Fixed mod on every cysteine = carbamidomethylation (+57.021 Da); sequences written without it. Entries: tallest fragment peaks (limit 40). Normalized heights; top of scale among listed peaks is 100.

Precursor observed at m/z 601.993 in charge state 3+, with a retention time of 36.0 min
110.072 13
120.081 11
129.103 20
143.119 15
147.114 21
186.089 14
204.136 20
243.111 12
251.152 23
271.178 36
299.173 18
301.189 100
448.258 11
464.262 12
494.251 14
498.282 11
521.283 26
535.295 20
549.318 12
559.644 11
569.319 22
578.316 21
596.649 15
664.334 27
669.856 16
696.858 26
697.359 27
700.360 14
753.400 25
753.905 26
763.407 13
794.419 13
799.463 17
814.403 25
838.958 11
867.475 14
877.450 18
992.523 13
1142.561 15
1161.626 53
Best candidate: AGGILHIHQNVESFPGK
Conf.: 99%
Alternative assignments: none in contention
PTMs: none
Formula: C81H126N24O23
Bonds covered: 15 of 16
Precursor neutral mass: 1802.957 Da
Ion assignments:
110.072 13 imm H
120.081 11 imm F
129.103 20 y1-H2O
143.119 15 ?
147.114 21 y1
186.089 14 b3
204.136 20 y2
243.111 12 internal QN
251.152 23 internal LH
271.178 36 a4
299.173 18 b4
301.189 100 y3
448.258 11 y4
464.262 12 b9^2+
494.251 14 y9-H2O^2+
498.282 11 ?
521.283 26 b10^2+
535.295 20 y5
549.318 12 b6
559.644 11 ?
569.319 22 ?
578.316 21 y16^3+
596.649 15 ?
664.334 27 y6
669.856 16 b13-H2O^2+
696.858 26 y12^2+
697.359 27 y12^2+ iso1
700.360 14 ?
753.400 25 y13^2+
753.905 26 y13^2+ iso1
763.407 13 y7
794.419 13 ?
799.463 17 b8
814.403 25 ?
838.958 11 ?
867.475 14 ?
877.450 18 y8
992.523 13 ?
1142.561 15 y10
1161.626 53 ?

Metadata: Origin (species): Homo sapiens. Fragmented by HCD.